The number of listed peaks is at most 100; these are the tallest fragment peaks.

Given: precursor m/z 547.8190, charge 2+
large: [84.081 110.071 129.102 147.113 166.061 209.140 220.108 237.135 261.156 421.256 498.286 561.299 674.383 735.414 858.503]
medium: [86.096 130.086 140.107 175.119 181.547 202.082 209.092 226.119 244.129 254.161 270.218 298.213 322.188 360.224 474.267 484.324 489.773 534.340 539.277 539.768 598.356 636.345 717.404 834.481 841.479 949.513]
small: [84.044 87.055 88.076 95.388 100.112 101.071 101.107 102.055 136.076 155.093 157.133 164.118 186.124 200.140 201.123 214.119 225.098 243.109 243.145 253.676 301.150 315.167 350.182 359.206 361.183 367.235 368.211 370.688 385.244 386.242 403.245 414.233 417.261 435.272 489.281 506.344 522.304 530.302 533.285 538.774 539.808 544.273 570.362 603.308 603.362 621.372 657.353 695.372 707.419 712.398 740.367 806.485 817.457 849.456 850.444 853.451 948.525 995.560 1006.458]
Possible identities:
  VHK[Propionyl]ISNVNK [fairly confident, 90%]
PTMs: propionylation on K3; Mass error: -0.9 ppm; Backbone bonds with an ion: 8 of 8; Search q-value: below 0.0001; Organism: Homo sapiens; Neutral mass: 1093.623 Da; Residues the ladder does not order: none
Peak annotations:
84.081: immonium K-NH3
86.096: immonium L/I
87.055: immonium N
101.107: immonium K
110.071: immonium H
129.102: y1-H2O
130.086: y1-NH3
147.113: y1
186.124: NV-CO internal
201.123: IS internal
202.082: SN internal
209.140: a2
214.119: NV internal
237.135: b2
243.145: y2-H2O
244.129: y2-NH3
261.156: y2
270.218: K[Propionyl]I-CO internal
298.213: K[Propionyl]I internal
301.150: SNV internal
315.167: ISN internal
322.188: HK[Propionyl] internal
359.206: b6-H2O(2+)
360.224: y3
367.235: K[Propionyl]IS-H2O internal
368.211: b6(2+)
385.244: K[Propionyl]IS internal
403.245: b3-H2O
414.233: ISNV internal
421.256: b3
435.272: HK[Propionyl]I internal
474.267: y4
489.281: y8-H2O(2+)
489.773: y8-NH3(2+)
498.286: y8(2+)
506.344: a4
522.304: HK[Propionyl]IS internal
534.340: b4
544.273: y5-NH3
561.299: y5
603.362: b5-H2O
621.372: b5
657.353: y6-NH3
674.383: y6
707.419: a6
717.404: b6-H2O
735.414: b6
806.485: a7
817.457: b7-NH3
834.481: b7
841.479: y7-NH3
858.503: y7
948.525: b8
995.560: y8

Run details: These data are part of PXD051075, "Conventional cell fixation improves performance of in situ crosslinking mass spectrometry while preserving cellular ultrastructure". Species in the dataset: Escherichia coli and Homo sapiens. Sample conditions: strain: A549; material: cells; treatment: no fixation; dose: 1 mM labeling reagent; time: 30 min labeling; medium: Ham's F-12K with 10% FBS. Proteolysis was carried out with trypsin. Acquired on Orbitrap Eclipse with HCD.